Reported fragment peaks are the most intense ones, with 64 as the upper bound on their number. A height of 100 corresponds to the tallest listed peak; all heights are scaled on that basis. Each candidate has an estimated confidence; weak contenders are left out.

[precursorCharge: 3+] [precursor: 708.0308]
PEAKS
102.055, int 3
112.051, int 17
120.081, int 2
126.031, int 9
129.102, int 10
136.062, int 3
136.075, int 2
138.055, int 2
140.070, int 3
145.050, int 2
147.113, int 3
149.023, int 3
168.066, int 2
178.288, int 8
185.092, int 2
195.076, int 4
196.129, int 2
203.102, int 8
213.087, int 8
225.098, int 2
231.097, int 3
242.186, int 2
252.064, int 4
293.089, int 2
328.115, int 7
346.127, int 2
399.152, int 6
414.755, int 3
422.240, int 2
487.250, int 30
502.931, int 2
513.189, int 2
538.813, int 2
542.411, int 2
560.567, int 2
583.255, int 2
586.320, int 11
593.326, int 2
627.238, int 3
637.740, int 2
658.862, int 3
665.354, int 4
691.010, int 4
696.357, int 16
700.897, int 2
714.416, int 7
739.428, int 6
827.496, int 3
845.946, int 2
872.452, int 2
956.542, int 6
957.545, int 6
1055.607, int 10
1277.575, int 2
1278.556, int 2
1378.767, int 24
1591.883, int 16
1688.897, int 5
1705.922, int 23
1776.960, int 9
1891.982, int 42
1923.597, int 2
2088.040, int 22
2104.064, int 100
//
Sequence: ETDANNVSHVVEIKVPQDK
Estimated confidence: high
PTMs: none | Precursor error: +0.2 ppm | Explained intensity: 52% | Backbone bonds with an ion: 13 of 18 | From protein: Tox-ART-HYD1 domain-containing protein (A0A913WTC1) | Residues: 68-86 | Protein's organism: Exaiptasia diaphana | Measured neutral mass: 2121.071 Da | Order not fixed by the main ion series: E1-T2, S8-V10, P16-D18
Fragment annotation: 1891.982 (y17+), 487.250 (y4+), 1378.767 (y12+), 1705.922 (y15+), 1591.883 (y14+), 586.320 (y5+), 129.102 (y1-H2O+), 1055.607 (y9+), 1776.960 (y16+), 203.102 (a2+), 213.087 (b2-H2O+), 714.416 (y6+), 328.115 (b3-H2O+), 399.152 (b4-H2O+), 957.545 (y8+ isotope), 956.542 (y8+), 739.428 (y13++), 1688.897 (y15-NH3+), 231.097 (b2+), 147.113 (y1+), 102.055 (a1+), 627.238 (b6-H2O+), 827.496 (y7+), 513.189 (b5-H2O+), 1278.556 (b12-NH3+), 1277.575 (b12-H2O+), 346.127 (b3+), 242.186 (internal-IK), 225.098 (internal-SH)

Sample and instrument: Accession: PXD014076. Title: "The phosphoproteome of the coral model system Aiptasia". The sample under study is from Exaiptasia diaphana. Urea lysis, FASP trypsin/Lys-C digestion, high pH reversed-phase fractionation, TiO2 phosphopeptide enrichment, nanoLC on C18 with Q Exactive HF (DDA) or Orbitrap Fusion Lumos (DIA). Sample details: material: whole anemones; extract: TiO2 phosphopeptide enrichment after high pH fractionation. enzyme=trypsin. These are deconvoluted peaks, so an ion of higher charge, the precursor included, can appear at its 1+ m/z.